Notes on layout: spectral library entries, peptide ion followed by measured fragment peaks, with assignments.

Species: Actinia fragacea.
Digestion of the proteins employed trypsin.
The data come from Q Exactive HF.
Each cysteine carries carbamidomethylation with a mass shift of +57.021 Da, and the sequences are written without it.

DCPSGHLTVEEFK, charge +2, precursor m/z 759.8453
101.0709   5%
102.0549   5% immonium E
110.0713   11% immonium H
120.0805   18% immonium F
129.1018   29% y1-H2O
130.0859   16% y1-NH3
133.0426   4% immonium C(cam)
133.0603   54%
136.0751   8%
147.0759   4%
147.1122   26% y1
157.0963   3% int. PS-CO
158.0918   5%
159.0760   9%
175.1182   24%
185.0913   5% int. PS
201.1226   5% int. TV
215.1384   6% int. LT
217.0813   4%
224.1018   6%
226.1175   3%
228.1335   5%
234.0532   4%
234.1447   5%
244.1284   5%
248.0689   19% a2
253.1290   4%
259.0371   11%
259.0916   5% int. EE
260.1960   3%
271.1751   6%
276.0638   42% b2
276.1691   4% y2-H2O
285.1546   7%
288.2016   23%
294.1798   46% y2
298.2116   4%
300.1538   3%
323.1702   5%
326.1700   3%
348.1867   3%
351.1763   6%
357.2477   7%
358.1688   4%
372.1740   3%
372.2218   6%
379.1711   8% int. PSGH
389.2493   11%
405.2111   8% y3-H2O
423.2223   8% y3
437.2008   4%
455.2112   6%
464.2570   3%
475.7310   4%
492.2526   10% int. PSGHL
501.2648   6%
501.7645   7% y8^2
530.2745   7% y9^2
552.2639   11% y4
564.7846   4% y10-H2O^2
568.2946   4%
573.7919   7% y10^2
593.3011   6% int. PSGHLT
613.3129   9% y11-H2O^2
622.3162   100% y11^2
626.2309   4% a6
631.3723   15%
651.3318   8% y5
654.2273   10% b6
662.3214   4%
667.3019   4%
692.3669   5%
693.3232   6% y12-H2O^2
693.8229   9% y12-NH3^2
702.3293   21% y12^2
716.3911   6%
739.3143   6% a7
742.4057   57%
743.3895   5%
751.3381   3% p-NH3^2
752.3782   26% y6
767.3128   8% b7
821.4100   8%
850.3407   4% b8-H2O
865.4627   24% y7
868.3571   4% b8
870.4637   3%
881.3851   7%
949.4179   4% b9-H2O
950.4484   16%
997.4489   3%
1002.5211   11% y8
1059.5400   15% y9
1078.4509   4% b10-H2O
1096.4685   10% b10
1097.5094   7%
1146.5737   16% y10
1225.4974   16%
1243.6263   57% y11
1372.5905   3%
Certainty: almost certain, 99%

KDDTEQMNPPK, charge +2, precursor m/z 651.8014
101.0708   8% immonium Q
101.1073   5% a1
104.0527   3% immonium M
110.0711   3%
126.0544   2%
129.0652   2%
129.1016   43% y1-H2O
130.0858   5% y1-NH3
147.1119   13% y1
167.1173   2% int. PP-CO
168.0758   3%
169.0598   3%
186.0863   7%
195.1120   4% int. PP
209.0916   2%
213.1228   3%
217.0808   2% int. DT
226.1169   7% b2-H2O
226.1537   7% y2-H2O
227.1013   4% b2-NH3
244.1273   8% b2
244.1642   35% y2
246.0894   2% int. MN
258.1071   2% int. EQ
262.1381   9%
269.1236   2%
280.0906   2%
296.1351   2%
297.1176   11%
314.1446   2%
323.0970   2%
323.2062   6% y3-H2O
341.1079   2%
341.1442   3% b3-H2O
341.2163   100% y3
342.1285   2% b3-NH3
347.0996   2%
359.1537   7% b3
374.1474   2% int. QMN
390.1976   2%
393.2107   4%
411.1599   3%
412.1440   5%
437.2469   2% y4-H2O
438.2317   7% y4-NH3
442.1915   3% b4-H2O
447.2169   18%
455.2581   9% y4
461.1507   2% int. DDTE
481.1648   4%
498.1927   2%
501.1919   2%
508.1772   2%
509.1591   4%
525.2034   2%
526.1860   3%
552.2427   2%
558.2482   3%
569.2690   2% y5-NH3
571.2327   2% b5-H2O
576.2598   12%
586.2970   4% y5
589.2431   4% b5
594.2468   2%
606.2695   2%
611.2751   3%
634.2789   6%
638.2836   2%
639.2661   7%
642.7910   19% p-H2O^2
643.2880   23% p-NH3^2
647.2947   28%
657.2793   2%
697.3276   2% y6-NH3
699.2892   2% b6-H2O
700.2724   4% b6-NH3
710.3054   2%
714.3557   8% y6
717.3015   8% b6
760.3757   7%
772.3411   2%
830.3290   2% b7-H2O
831.3225   2%
843.3964   6% y7
848.3418   8% b7
874.4186   7%
895.3786   2%
910.3174   2%
927.3392   2%
928.3323   3%
944.3505   2%
944.4527   8% y8
945.3540   11% b8-NH3
962.3815   25% b8
989.4496   8%
1059.4670   13% y9
1117.4985   2%
1156.4885   2% b10
1157.4729   2% y10-NH3
1174.4988   27% y10
Certainty: almost certain, 99%

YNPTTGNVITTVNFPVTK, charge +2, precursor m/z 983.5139
120.0803   14% immonium F
129.1017   13% y1-H2O
136.0750   50% immonium Y
147.1121   8% y1
171.0754   7%
171.1118   19% int. PT-CO
175.1411   5%
181.0957   7% int. PT-H2O
183.1482   9%
199.1065   26% int. PT
210.0483   13%
210.0609   18%
211.1430   23%
212.1016   6% int. NP
215.1375   8% int. IT
226.1170   9%
227.1012   23%
230.1483   6% y2-H2O
233.0914   12%
248.1592   20% y2
251.1015   5%
261.0861   9% b2-NH3
262.1183   6% int. NF
264.1326   14%
266.0765   7%
278.1118   43% b2
282.1437   25% int. PTT-H2O
284.1590   6%
296.1237   7%
298.1766   11% int. PVT
300.1538   9% int. PTT
303.7939   8%
326.1693   14%
327.1654   6%
340.1836   9%
343.1958   6%
360.1554   6%
409.2051   18%
426.1943   8%
426.2687   8% y4-H2O
427.2169   31%
440.2476   8%
444.2794   100% y4
445.2265   71%
454.1893   22%
455.2231   11%
471.2168   18% int. PTTGN
481.2753   5%
486.2869   6%
494.2933   14%
511.2841   5%
512.3053   32%
522.2908   27%
531.2499   6%
540.2993   37%
542.2227   8%
542.2908   9%
552.2722   12%
553.2576   14%
558.3103   10%
570.2856   27% int. PTTGNV
581.2254   6%
591.3453   22% y5
616.2684   6% b6-H2O
619.3499   7%
683.3672   17%
688.3595   6% y6-NH3
705.3899   25% y6
731.2934   7% b7-NH3
750.4318   11%
781.8531   16%
804.4542   18% y7
826.9487   11%
830.3651   11% b8-NH3
836.4463   8% y16-NH3^2
836.9499   15% y16-NH3^2+i
844.9633   48% y16^2
847.3883   13% b8
858.4232   10%
865.4586   14%
871.4354   7%
890.4166   12%
905.5071   23% y8
908.9400   6%
933.4392   10%
966.5054   14%
1006.5515   72% y9
1050.4980   7%
1119.5059   10%
1119.6329   88% y10
1200.0214   7%
1218.7006   18% y11
1245.6377   6%
1332.7336   14% y12
1389.7694   31% y13
1490.8049   20% y14
1491.8197   24% y14+i
1591.8303   6%
1688.9001   7% y16
1887.4886   6%
Certainty: almost certain, 99%

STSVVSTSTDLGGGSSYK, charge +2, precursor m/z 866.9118
101.0707   3%
110.0710   3%
112.0503   2%
116.0701   2%
120.0802   2%
129.1018   6% y1-H2O
136.0751   5% immonium Y
141.1016   2%
143.0808   4%
147.1122   6% y1
152.0560   2%
155.0805   2%
159.1119   11% int. SV-CO
161.0914   5% a2
169.0966   2% int. SV-H2O
171.0756   11% b2-H2O
171.1481   4% int. VV-CO
175.1183   4%
185.1635   2%
187.1067   19% int. SV
189.0858   14% b2
199.1431   4% int. VV
201.1225   2%
203.1013   2%
212.1017   3%
226.1167   3%
231.0966   5%
240.0965   22%
243.1324   3%
244.0924   3%
258.1071   71% b3-H2O
268.1642   5% int. SVV-H2O
270.1428   7% int. TSV-H2O
272.1224   3%
276.1179   18% b3
276.1343   4%
283.1412   2%
286.1750   7% int. SVV
288.1541   2% int. TSV
310.1750   5% y2
311.1681   3%
326.8967   2%
329.1796   15%
330.1655   4% int. TDL
339.1645   11%
347.1903   10% a4
357.1747   65% b4-H2O
359.1551   3%
375.1855   28% b4
385.1659   2%
397.2059   6% y3
402.1111   4%
411.2231   3%
420.2208   4%
426.1960   5%
428.2466   4%
438.2325   10%
444.2063   3%
446.2582   7% a5
456.2425   13% b5-H2O
474.2529   8% b5
484.2385   5% y4
525.2636   5%
527.2440   8% y11-H2O^2
541.1681   4%
541.2568   8% y5
543.2762   3% b6-H2O
545.2540   3%
551.2419   3%
561.2877   4% b6
569.2594   3%
579.2358   6%
598.2806   11% y6
608.2992   2%
627.3228   2%
655.2993   33% y7
678.3029   3%
709.3115   2%
713.7986   4%
767.8930   8%
768.3842   24% y8
775.3895   3%
815.4203   15%
883.4115   13% y9
954.4813   2%
982.4332   2%
984.4567   22% y10
1071.4906   37% y11
1084.5847   3%
1172.5364   38% y12
1210.9910   2%
1223.5455   8%
1241.5565   9% y13-H2O
1256.6780   3%
1259.5682   100% y13
1322.6184   5%
1340.6185   4% y14-H2O
1358.6371   44% y14
1544.7300   3% y16
1580.6804   3%
Certainty: almost certain, 99%